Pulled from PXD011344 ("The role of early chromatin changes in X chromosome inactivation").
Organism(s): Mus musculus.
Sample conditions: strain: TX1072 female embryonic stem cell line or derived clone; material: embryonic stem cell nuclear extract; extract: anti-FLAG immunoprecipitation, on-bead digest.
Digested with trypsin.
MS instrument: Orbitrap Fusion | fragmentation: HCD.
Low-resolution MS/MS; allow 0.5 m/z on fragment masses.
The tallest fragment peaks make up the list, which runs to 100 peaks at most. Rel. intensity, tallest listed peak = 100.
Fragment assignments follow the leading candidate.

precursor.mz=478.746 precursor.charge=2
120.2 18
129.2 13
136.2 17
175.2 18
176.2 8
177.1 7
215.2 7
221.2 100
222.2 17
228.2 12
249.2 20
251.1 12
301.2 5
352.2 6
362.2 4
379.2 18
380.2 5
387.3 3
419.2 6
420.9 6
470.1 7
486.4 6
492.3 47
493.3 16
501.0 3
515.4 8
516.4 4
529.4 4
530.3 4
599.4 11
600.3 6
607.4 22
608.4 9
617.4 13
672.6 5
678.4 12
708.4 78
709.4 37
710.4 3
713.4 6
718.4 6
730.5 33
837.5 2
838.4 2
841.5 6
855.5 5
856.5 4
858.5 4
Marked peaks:
175.2,y1
379.2,y3
492.3,y4
607.4,y5
708.4,y6
855.5,y7
249.2,b2
362.2,y3-NH3
837.5,y7-H2O
617.4,b6-H2O
221.2,a2
120.2,imm F
380.2,y3 iso1
493.3,y4 iso1
608.4,y5 iso1
709.4,y6 iso1
856.5,y7 iso1
Interpretation: TFTDIGFR 0.99
PTMs: none; Elemental formula: C44H65N11O13; Explained intensity: 63%; Backbone bonds with an ion: 6 of 7; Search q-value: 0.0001; Protein: Mcf.2 transforming sequence (Mcf2, Q8BLE2); Protein positions: 142-149; Protein's organism: Mus musculus; Measured neutral mass: 955.477 Da